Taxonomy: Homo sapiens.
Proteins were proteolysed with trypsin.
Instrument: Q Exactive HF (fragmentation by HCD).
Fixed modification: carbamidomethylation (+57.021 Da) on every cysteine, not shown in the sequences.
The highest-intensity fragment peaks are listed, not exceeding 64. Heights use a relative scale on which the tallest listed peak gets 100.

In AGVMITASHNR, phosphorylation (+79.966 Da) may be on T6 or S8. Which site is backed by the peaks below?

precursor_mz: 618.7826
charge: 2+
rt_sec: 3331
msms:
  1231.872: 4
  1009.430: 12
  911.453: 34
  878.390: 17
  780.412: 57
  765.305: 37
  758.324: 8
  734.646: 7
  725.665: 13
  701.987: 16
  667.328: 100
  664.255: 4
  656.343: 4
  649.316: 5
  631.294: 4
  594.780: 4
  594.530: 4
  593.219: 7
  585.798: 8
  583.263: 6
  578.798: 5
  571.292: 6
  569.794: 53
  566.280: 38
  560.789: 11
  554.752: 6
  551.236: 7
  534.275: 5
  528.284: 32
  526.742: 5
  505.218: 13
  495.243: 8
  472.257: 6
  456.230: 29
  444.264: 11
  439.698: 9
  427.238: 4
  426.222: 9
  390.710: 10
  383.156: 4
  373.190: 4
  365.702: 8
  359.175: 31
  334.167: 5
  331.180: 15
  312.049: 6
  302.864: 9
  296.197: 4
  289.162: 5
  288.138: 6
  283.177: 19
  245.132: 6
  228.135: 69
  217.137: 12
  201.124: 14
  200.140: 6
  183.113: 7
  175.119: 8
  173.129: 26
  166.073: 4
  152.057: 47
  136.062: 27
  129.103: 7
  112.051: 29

The site is S8: AGVMITAS[Phospho]HNR. Supporting ion data: y4 at 593.219 and y5 at 664.255. Fit: S8, not T6.

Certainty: 0.99
Annotation: y1 (175.12) | y2 (289.16) | y3 (426.22) | y4 (593.22) | y5 (664.26) | y6 (765.31) | y6²⁺ (383.16) | y7 (878.39) | y7²⁺ (439.70) | y8 (1009.43) | y8²⁺ (505.22) | y9²⁺ (554.75) | y10²⁺ (583.26) | b3 (228.14) | b4 (359.18) | b5 (472.26) | y4-H3PO4 (495.24) | y5-H3PO4 (566.28) | y6-H3PO4 (667.33) | y6-H3PO4²⁺ (334.17) | y7-H3PO4 (780.41) | y7-H3PO4²⁺ (390.71) | y8-H3PO4 (911.45) | y8-H3PO4²⁺ (456.23) | y10-H3PO4²⁺ (534.28) | a3 (200.14) | a4 (331.18) | a5 (444.26) | prec-H3PO4²⁺ (569.79) | MI-CO internal (217.14) | MI internal (245.13) | GVM internal (288.14)